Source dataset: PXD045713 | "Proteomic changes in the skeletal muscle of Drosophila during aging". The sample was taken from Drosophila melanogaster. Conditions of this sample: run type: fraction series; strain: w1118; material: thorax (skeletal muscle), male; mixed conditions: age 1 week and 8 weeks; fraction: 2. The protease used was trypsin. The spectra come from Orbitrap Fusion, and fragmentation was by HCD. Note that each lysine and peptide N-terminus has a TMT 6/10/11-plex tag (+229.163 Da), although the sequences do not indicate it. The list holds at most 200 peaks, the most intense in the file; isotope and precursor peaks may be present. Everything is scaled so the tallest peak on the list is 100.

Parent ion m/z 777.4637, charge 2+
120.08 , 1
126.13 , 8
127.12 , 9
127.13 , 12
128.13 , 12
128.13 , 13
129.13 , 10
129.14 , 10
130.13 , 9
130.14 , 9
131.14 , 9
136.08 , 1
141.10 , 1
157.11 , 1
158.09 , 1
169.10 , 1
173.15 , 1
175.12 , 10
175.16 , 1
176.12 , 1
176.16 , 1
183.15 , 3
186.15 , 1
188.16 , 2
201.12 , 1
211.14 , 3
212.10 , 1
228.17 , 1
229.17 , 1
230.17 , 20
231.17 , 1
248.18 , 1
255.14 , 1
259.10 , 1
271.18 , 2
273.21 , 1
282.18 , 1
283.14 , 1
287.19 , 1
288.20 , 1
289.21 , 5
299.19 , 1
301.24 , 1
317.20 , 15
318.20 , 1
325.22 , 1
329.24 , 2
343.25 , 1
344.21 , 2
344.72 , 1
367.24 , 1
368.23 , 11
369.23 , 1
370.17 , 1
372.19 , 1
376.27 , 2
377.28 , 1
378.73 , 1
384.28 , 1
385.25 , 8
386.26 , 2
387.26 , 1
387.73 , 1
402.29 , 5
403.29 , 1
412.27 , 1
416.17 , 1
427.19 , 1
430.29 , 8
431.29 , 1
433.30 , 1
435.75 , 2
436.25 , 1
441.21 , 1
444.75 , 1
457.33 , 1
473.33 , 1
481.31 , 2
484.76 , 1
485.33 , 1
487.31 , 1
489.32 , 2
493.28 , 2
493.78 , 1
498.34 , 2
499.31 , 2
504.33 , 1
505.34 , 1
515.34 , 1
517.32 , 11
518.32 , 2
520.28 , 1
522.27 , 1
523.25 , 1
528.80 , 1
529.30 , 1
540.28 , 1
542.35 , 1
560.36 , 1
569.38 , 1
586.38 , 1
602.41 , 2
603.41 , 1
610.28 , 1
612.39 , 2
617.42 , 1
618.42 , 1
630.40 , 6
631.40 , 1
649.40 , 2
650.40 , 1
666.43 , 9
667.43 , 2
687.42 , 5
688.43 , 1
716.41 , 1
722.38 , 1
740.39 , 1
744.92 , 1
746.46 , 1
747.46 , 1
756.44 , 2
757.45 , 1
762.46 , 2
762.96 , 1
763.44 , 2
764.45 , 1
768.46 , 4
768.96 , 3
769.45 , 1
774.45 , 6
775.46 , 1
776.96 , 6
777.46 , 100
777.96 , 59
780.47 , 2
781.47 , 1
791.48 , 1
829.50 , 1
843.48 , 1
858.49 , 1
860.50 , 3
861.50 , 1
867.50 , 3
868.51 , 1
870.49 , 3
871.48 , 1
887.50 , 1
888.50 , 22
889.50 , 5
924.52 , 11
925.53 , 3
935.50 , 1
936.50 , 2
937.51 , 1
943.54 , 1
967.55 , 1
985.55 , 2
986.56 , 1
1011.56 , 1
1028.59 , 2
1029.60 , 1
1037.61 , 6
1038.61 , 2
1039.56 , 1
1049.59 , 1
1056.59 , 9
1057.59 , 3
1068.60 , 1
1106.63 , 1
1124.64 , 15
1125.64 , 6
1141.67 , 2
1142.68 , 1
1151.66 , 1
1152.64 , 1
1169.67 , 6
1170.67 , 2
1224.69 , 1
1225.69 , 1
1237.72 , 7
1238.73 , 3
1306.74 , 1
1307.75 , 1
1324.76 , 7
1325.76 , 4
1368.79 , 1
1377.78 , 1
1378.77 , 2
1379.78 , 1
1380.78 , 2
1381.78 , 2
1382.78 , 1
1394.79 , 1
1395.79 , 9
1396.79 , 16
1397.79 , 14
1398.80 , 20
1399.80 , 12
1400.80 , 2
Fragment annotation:
m/z 126.13: reporter ion
m/z 127.12: reporter ion
m/z 127.13: reporter ion
m/z 128.13: reporter ion
m/z 128.13: reporter ion
m/z 129.13: reporter ion
m/z 129.14: reporter ion
m/z 130.13: reporter ion
m/z 130.14: reporter ion
m/z 131.14: reporter ion
m/z 141.10: internal-PA-CO
m/z 157.11: y1-H2O
m/z 158.09: y1-NH3
m/z 169.10: internal-PA
m/z 175.12: y1
m/z 176.12: y1 isotope
m/z 183.15: internal-LP-CO
m/z 201.12: internal-IS
m/z 211.14: internal-LP
m/z 212.10: internal-NP
m/z 230.17: tag ion
m/z 231.17: tag ion isotope
m/z 259.10: internal-GSN
m/z 271.18: y2-NH3
m/z 282.18: internal-PAL
m/z 283.14: internal-NPA
m/z 288.20: y2
m/z 289.21: a1
m/z 317.20: b1
m/z 318.20: b1 isotope
m/z 367.24: y3-H2O
m/z 368.23: y3-NH3
m/z 369.23: y3-NH3 isotope
m/z 370.17: internal-SNPA
m/z 372.19: internal-LGSN
m/z 385.25: y3
m/z 386.26: y3 isotope
m/z 387.26: y3 2nd isotope
m/z 402.29: a2
m/z 403.29: a2 isotope
m/z 412.27: b2-H2O
m/z 430.29: b2
m/z 431.29: b2 isotope
m/z 481.31: y4-NH3
m/z 489.32: a3
m/z 498.34: y4
m/z 499.31: b3-H2O
m/z 517.32: b3
m/z 518.32: b3 isotope
m/z 569.38: y5
m/z 602.41: a4
m/z 603.41: a4 isotope
m/z 612.39: b4-H2O
m/z 630.40: b4
m/z 631.40: b4 isotope
m/z 649.40: y6-NH3
m/z 650.40: y6-NH3 isotope
m/z 666.43: y6
m/z 667.43: y6 isotope
m/z 687.42: b5
m/z 688.43: b5 isotope
m/z 746.46: a6
m/z 747.46: a6 isotope
m/z 756.44: b6-H2O
m/z 757.45: b6-H2O isotope
m/z 763.44: y7-NH3
m/z 764.45: y7-NH3 isotope
m/z 768.46: precursor-H2O++
m/z 768.96: precursor-H2O++ isotope
m/z 774.45: b6
m/z 775.46: b6 isotope
m/z 777.46: precursor++
m/z 777.96: precursor++ isotope
m/z 780.47: y7
m/z 781.47: y7 isotope
m/z 860.50: a7
m/z 861.50: a7 isotope
m/z 867.50: y8
m/z 868.51: y8 isotope
m/z 870.49: b7-H2O
m/z 871.48: b7-NH3
m/z 888.50: b7
m/z 889.50: b7 isotope
m/z 924.52: y9
m/z 925.53: y9 isotope
m/z 967.55: b8-H2O
m/z 985.55: b8
m/z 986.56: b8 isotope
m/z 1028.59: a9
m/z 1029.60: a9 isotope
m/z 1037.61: y10
m/z 1038.61: y10 isotope
m/z 1039.56: b9-NH3
m/z 1056.59: b9
m/z 1057.59: b9 isotope
m/z 1106.63: y11-H2O
m/z 1124.64: y11
m/z 1125.64: y11 isotope
m/z 1141.67: a10
m/z 1142.68: a10 isotope
m/z 1151.66: b10-H2O
m/z 1152.64: b10-NH3
m/z 1169.67: b10
m/z 1170.67: b10 isotope
m/z 1237.72: y12
m/z 1238.73: y12 isotope
Suggested sequence: SISLGSNPALPLR
P(correct): 99%
Runners-up: none
Theoretical neutral mass: 1552.9140 Da | Backbone bonds with an ion: 12 of 12 | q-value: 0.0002 | Protein match: Hyperkinetic, isoform M (Hk, M9PHI0) | Residues: 182-194 | Organism: Drosophila melanogaster